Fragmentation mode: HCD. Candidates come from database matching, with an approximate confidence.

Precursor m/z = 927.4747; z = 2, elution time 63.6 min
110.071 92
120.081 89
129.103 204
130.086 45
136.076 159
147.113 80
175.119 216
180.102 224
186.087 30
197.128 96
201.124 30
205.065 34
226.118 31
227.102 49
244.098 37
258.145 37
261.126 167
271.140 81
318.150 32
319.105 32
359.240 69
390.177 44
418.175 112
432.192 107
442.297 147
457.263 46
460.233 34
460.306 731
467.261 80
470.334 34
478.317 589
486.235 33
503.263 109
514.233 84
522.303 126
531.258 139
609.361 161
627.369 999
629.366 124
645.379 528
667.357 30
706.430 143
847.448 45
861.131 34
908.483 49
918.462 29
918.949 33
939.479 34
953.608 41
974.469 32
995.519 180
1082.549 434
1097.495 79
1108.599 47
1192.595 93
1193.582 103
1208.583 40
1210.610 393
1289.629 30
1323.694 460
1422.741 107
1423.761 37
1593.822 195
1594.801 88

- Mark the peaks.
  - immonium Y, 136.076
- y1, 175.119
- b2-CH4SO, 197.128
- b2, 261.126
- internal GNV, 271.140
- b3, 318.150
- internal M(ox)GN, 319.105
- y3, 359.240
- internal M(ox)GNV, 418.175
- b4, 432.192
- b5-CH4SO, 467.261
- a5, 503.263
- b5-NH3, 514.233
- y4, 522.303
- b5, 531.258
- y6, 706.430
- y8, 908.483
- parent-H2O++, 918.462
- parent-NH3++, 918.949
- y9, 995.519
- y10, 1082.549
- y11-H2O, 1192.595
- y11-NH3, 1193.582
- y11, 1210.610
- y12, 1323.694
- y13, 1422.741
- y15, 1593.822

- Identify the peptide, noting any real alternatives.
  1. IM(ox)GNVLQSSSDAIYLAR, probability 0.99

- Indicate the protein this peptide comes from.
  3-ketoacyl-CoA thiolase, mitochondrial (ACAA2, P42765), residues 55 to 71.

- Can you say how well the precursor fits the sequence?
  The calculated m/z equals 927.4749; accordingly, the error equals -0.2 ppm.